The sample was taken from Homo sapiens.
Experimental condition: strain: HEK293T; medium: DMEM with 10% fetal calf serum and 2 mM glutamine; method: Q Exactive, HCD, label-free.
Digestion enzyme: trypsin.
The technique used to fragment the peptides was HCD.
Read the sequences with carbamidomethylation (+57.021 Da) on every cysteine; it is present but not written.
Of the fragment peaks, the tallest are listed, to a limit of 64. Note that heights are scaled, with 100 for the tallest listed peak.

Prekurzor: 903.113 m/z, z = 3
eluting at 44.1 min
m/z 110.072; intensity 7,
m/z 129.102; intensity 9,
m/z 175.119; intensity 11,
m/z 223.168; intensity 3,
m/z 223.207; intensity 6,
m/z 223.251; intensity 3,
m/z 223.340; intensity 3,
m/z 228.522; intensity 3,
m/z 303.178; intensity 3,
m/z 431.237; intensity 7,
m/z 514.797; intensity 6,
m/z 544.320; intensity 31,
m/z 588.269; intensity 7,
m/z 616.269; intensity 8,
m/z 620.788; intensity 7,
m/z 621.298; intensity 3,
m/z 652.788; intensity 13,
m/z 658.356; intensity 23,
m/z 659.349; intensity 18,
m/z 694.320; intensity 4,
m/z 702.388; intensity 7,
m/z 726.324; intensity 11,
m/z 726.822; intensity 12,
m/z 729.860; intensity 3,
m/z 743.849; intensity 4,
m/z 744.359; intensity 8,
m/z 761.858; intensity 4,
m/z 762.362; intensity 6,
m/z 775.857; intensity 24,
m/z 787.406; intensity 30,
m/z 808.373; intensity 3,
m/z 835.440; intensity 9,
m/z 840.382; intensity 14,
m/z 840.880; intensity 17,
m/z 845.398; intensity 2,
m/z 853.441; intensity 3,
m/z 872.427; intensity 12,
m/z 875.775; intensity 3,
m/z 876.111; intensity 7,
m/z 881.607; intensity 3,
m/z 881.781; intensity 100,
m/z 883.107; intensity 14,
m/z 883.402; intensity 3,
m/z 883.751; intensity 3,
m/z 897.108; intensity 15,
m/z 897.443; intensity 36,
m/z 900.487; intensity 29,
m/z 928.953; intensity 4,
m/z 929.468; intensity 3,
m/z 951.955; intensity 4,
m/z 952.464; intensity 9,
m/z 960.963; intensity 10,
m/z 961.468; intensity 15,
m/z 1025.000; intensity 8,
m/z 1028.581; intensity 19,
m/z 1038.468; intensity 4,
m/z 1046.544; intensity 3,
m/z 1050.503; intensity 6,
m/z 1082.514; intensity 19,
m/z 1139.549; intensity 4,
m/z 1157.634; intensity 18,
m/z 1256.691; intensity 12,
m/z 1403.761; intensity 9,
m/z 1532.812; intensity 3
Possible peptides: {"SNREEM(ox)KFHEFVEKLQDIQQR": 0.99}
Elemental formula: C116H183N35O38S
Monoisotopic mass: 2706.3184 Da
Matched intensity: 78%
Cleavages seen: 14 of 20
Protein's organism: Homo sapiens
Measured neutral mass: 2706.317 Da
Peak identities:
ion	m/z
imm. H	110.072
y1	175.119
y2	303.178
y3	431.237
y8 2+	514.797
y4	544.320
b9 2+	588.269
b5	616.269
b10 2+	652.788
y5	659.349
y11 2+	702.388
b11 2+	726.324
b11 2+ 13C	726.822
b12 2+	775.857
y6	787.406
y13 2+	835.440
b13 2+	840.382
b13 2+ 13C	840.880
prec-CH4SO 3+	881.781
prec-H2O 3+	897.108
prec-NH3 3+	897.443
y7	900.487
b15-H2O 2+	951.955
b15-NH3 2+	952.464
b15 2+	960.963
b15 2+ 13C	961.468
b16 2+	1025.000
y8	1028.581
b8	1038.468
y16 2+	1046.544
b17 2+	1082.514
y9	1157.634
y10	1256.691
y11	1403.761
y12	1532.812